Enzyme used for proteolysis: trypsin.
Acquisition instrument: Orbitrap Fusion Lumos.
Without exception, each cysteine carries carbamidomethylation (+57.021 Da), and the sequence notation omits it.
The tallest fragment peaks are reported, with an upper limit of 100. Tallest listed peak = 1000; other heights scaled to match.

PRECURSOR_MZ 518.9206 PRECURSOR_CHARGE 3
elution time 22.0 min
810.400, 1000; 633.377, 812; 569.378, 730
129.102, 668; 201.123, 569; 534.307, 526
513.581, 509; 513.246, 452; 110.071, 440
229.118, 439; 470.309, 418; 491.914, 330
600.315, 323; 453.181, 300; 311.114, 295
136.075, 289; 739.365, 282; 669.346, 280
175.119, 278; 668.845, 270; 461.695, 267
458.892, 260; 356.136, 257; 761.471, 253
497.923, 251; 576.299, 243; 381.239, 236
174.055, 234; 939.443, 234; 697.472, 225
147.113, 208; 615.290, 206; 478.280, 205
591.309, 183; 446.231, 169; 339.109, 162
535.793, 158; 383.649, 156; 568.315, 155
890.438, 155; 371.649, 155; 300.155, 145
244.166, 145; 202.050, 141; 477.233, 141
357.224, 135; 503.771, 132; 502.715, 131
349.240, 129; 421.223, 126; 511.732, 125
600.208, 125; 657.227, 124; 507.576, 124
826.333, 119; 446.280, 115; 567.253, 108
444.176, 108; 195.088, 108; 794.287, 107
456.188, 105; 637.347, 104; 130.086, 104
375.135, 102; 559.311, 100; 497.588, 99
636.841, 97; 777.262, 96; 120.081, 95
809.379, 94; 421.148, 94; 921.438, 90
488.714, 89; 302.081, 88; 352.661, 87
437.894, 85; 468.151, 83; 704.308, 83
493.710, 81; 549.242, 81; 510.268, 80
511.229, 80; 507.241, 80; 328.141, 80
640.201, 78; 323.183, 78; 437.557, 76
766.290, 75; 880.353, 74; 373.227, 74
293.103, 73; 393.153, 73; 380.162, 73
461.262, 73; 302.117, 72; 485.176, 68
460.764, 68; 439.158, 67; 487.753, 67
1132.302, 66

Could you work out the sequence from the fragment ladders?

The precursor has m/z 518.9206 and charge 3+, which gives a neutral mass of 1553.740 Da.

The y ions, taken from the C-terminus, build up from water plus a proton (19.018):
y1 175.119: +156.101 = R
y3 421.223: +246.104 = a gap that fits M(+15.99) + V (order open)
y4 534.307: +113.084 = L/I
y5 633.377: +99.070 = V
y6 761.471: +128.094 = K
Subtract the last y ion from the whole peptide (MH+): 793.28 = residues not identified by this step

From the N-terminus, the b series, with one proton (1.007) as its origin:
b 356.136: +355.129 = residues not identified by this step
b 485.176: +129.040 = E
b 600.208: +115.032 = D
b 657.227: +57.019 = G
b 794.287: +137.060 = H

Result: <gap 355.129>EDGHKVL<gap 246.104>R, incomplete where a mass is shown. Any L could be I.

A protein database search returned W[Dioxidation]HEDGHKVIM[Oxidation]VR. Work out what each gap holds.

W[Dioxidation]H weighs 355.128, for the gap of 355.129.
M[Oxidation]V weighs 246.104, for the gap of 246.104.
Whole peptide: calculated 1553.741 Da, measured 1553.740.

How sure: highly likely
Annotation:
110.071: H immonium
175.119: y1
323.183: internal GHK
328.141: a2
349.240: y6-CH4SO^2+
356.136: b2
357.224: y3-CH4SO
381.239: y6^2+
421.223: y3
439.158: internal HEDG
446.231: y11^3+
446.280: y8-CH4SO^2+
453.181: b7-NH3^2+
461.695: b7^2+
470.309: y4-CH4SO
478.280: y8^2+
485.176: b3
497.588: precursor-CH4SO^3+
502.715: b8-NH3^2+
511.229: b8^2+
513.246: precursor-NH3^3+
513.581: precursor-NH3^3+ 13C
534.307: y4
535.793: y9^2+
568.315: y10-CH4SO^2+
569.378: y5-CH4SO
591.309: y10-H2O^2+
600.208: b4
600.315: y10^2+
633.377: y5
636.841: y11-CH4SO^2+
637.347: y11-CH4SO^2+ 13C
657.227: b5
668.845: y11^2+
669.346: y11^2+ 13C
697.472: y6-CH4SO
761.471: y6
766.290: a6
794.287: b6